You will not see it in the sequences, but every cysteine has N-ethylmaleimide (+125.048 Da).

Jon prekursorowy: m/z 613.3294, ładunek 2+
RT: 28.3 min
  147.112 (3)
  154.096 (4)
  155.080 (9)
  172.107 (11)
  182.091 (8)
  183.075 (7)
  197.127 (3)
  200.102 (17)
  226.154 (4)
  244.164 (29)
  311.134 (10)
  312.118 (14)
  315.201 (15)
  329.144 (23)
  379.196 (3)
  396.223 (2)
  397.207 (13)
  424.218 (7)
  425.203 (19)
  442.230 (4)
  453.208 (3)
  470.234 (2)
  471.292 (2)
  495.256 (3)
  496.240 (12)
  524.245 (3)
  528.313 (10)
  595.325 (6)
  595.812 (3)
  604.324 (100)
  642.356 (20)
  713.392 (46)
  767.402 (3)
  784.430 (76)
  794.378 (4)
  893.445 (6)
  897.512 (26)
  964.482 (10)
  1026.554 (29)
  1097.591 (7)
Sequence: QAEIAANGGVAPK
Match probability: 0.99
Other possibilities: -
Theoretical neutral mass: 1224.6463 Da; Precursor error: -1.6 ppm; Share of listed intensity explained: 91%; Measured neutral mass: 1224.644 Da; Order taken from the database: G9-V10
Identified fragments: {"604.324": "precursor-H2O++", "784.430": "y9", "713.392": "y8", "244.164": "y2", "1026.554": "y11", "897.512": "y10", "329.144": "b3", "642.356": "y7", "425.203": "b4-NH3", "200.102": "b2", "315.201": "y3", "312.118": "b3-NH3", "496.240": "b5-NH3", "172.107": "a2", "964.482": "b11-H2O", "311.134": "b3-H2O", "528.313": "y6", "182.091": "b2-H2O", "183.075": "b2-NH3", "424.218": "b4-H2O", "1097.591": "y12", "893.445": "b10-H2O", "442.230": "b4", "226.154": "y2-H2O", "794.378": "b9-H2O", "495.256": "b5-H2O", "767.402": "y9-NH3", "147.112": "y1", "471.292": "y5"}

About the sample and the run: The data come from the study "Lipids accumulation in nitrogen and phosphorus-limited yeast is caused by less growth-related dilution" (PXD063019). The study's record names Yarrowia lipolytica and Rhodotorula toruloides. Digested with trypsin. Fragmentation type: HCD.